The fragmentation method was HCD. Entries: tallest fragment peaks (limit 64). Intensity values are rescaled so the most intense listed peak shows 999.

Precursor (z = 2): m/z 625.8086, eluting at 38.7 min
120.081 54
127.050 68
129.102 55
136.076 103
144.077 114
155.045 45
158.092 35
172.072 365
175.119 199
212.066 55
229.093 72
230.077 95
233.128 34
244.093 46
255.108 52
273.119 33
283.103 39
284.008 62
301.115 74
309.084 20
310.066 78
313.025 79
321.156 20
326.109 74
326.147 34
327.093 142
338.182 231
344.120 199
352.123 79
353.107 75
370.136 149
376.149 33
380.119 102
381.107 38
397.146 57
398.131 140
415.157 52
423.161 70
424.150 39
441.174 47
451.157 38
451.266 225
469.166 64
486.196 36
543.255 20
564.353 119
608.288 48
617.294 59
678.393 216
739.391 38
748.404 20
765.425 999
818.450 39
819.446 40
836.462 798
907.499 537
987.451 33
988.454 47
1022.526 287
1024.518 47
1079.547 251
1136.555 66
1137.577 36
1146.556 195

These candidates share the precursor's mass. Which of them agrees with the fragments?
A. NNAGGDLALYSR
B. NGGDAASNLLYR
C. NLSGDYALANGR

B fits best. b and y ions matched in the spectrum: 4 for A, 15 for B and 2 for C.

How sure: 99%
Assignments:
136.076  imm. Y
144.077  a2
155.045  b2-17
158.092  y1-17
172.072  b2
175.119  y1
212.066  b3-17
229.093  b3
230.077  int(GGD)
244.093  int(GDA)
255.108  int(ASN-18)
273.119  int(ASN)
301.115  int(GGDA)
321.156  y2-17
326.109  b4-18
327.093  b4-17
338.182  y2
344.120  b4
397.146  b5-18
398.131  b5-17
415.157  b5
451.266  y3
469.166  b6-17
486.196  b6
564.353  y4
617.294  prec-17^2+
678.393  y5
748.404  y6-17
765.425  y6
818.450  y7-18
819.446  y7-18 isotope
836.462  y7
907.499  y8
1022.526  y9
1079.547  y10